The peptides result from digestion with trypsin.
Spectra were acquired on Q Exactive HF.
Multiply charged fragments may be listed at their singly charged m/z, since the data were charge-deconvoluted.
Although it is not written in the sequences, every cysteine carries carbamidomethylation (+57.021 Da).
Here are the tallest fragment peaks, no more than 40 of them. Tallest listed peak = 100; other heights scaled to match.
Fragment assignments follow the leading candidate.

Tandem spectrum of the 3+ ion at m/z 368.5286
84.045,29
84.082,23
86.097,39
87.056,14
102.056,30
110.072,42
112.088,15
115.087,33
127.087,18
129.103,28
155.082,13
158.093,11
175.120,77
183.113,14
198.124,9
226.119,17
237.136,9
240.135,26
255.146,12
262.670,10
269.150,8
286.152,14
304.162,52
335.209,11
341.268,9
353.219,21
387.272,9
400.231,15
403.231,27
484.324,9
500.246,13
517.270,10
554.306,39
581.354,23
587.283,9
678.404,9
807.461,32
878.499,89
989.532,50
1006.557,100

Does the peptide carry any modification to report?
None to report.

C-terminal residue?
Arginine (R)

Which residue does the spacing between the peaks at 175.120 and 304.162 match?
The interval measures 129.042 and matches glutamate (E), residue mass 129.043.

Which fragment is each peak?
- 175.120: y1
- 304.162: y2
- 403.231: y3
- 517.270: y4
- 158.093: y1-NH3
- 286.152: y2-H2O
- 500.246: y4-NH3
- 587.283: y5-NH3
- 240.135: b2-H2O
- 353.219: b3-H2O
- 102.056: a1
- 84.045: imm(E-H2O)
- 84.082: imm(K-NH3)
- 86.097: imm(L/I)
- 87.056: imm(N)
- 112.088: imm(R-NH3)

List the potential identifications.
EKIESNVER
Conf.: 0.99

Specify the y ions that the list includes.
y1, y2, y3 and y4.

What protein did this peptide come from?
Thiamine pyrophosphate-containing protein YdaP (ydaP, A0ABY3YWH3), residues 342 to 350.